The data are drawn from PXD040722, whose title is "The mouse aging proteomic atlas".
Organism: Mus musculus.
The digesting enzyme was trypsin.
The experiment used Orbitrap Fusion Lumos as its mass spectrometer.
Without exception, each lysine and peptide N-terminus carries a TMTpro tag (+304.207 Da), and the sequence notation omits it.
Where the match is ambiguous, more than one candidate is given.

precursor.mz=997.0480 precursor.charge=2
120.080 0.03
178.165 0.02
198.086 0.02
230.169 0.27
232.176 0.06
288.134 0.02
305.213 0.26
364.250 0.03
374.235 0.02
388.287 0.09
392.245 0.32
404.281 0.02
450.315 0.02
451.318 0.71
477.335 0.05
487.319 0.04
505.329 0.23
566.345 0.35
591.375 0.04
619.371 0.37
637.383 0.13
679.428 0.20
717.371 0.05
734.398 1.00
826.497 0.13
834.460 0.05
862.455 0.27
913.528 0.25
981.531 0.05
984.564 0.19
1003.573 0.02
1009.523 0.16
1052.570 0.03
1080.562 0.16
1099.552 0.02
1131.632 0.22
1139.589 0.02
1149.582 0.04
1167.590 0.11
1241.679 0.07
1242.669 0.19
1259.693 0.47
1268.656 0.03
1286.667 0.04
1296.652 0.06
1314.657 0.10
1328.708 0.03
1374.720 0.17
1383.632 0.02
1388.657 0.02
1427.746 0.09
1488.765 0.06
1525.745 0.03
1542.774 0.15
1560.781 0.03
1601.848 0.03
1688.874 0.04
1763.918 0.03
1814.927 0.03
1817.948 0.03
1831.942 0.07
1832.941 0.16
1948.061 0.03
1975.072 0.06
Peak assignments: 451.318 = y1 +K, 566.345 = y2 +D, 679.428 = y3 +I, 826.497 = y4 +F, 913.528 = y5 +S, 984.564 = y6 +A, 1131.632 = y7 +F, 1259.693 = y8 +Q, 1374.720 = y9 +N[Deamidated], 1488.765 = y10 +N, 1601.848 = y11 +L, 392.245 = b1 +S, 505.329 = b2 +L, 619.371 = b3 +N, 734.398 = b4 +N[Deamidated], 862.455 = b5 +Q, 1009.523 = b6 +F, 1080.562 = b7 +A, 1167.590 = b8 +S, 1314.657 = b9 +F, 1427.746 = b10 +I, 1542.774 = b11 +D, 1241.679 = y8-H2O, 1242.669 = y8-NH3, 487.319 = b2-H2O, 717.371 = b4-NH3, 1149.582 = b8-H2O, 1296.652 = b9-H2O, 1525.745 = b11-NH3, 364.250 = a1, 477.335 = a2, 591.375 = a3, 834.460 = a5, 981.531 = a6, 1052.570 = a7, 1286.667 = a9, 120.080 = immonium F, 305.213 = intact tag
Top hit: SLNN[Deamidated]QFASFIDK
Probability correct: 99%
Close rivals: none close
Chemical formula: C78[13C]14H143N17[15N]4O27
Precursor mass error: +0.1 ppm
Matched intensity: 83%
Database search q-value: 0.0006
Measured neutral mass: 1992.081 Da